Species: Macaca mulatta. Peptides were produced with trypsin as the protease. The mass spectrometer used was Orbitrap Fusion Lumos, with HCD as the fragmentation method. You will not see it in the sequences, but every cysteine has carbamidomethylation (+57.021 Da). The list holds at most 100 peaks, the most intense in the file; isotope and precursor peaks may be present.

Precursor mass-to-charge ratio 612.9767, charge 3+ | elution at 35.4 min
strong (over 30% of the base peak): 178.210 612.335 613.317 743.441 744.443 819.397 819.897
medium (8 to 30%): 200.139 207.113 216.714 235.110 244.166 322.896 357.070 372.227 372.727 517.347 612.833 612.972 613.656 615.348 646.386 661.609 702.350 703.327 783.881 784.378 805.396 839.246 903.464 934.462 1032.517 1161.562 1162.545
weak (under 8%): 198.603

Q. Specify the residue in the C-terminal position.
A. K, lysine.

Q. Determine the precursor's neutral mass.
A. First m/z − 1.00728, then × 3: 1835.908 Da.

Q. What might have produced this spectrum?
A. AKAYLEEECPETLRK [very high]

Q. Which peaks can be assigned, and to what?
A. 517.347 y4+, 646.386 y5+, 743.441 y6+, 372.227 y6++, 903.464 y7+, 1032.517 y8+, 1161.562 y9+, 702.350 y11++, 783.881 y12++, 819.397 y13++, 200.139 b2+, 805.396 b7+, 934.462 b8+, 207.113 int. AY-CO, 235.110 int. AY, 372.727 y6++ 13C, 744.443 y6+ 13C, 784.378 y12++ 13C, 819.897 y13++ 13C

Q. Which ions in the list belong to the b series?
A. b2, b7 and b8.

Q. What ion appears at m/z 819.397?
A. The identity of the m/z 819.397 peak is y13++: the last 13 residues (AYLEEECPETLRK), charge 2+.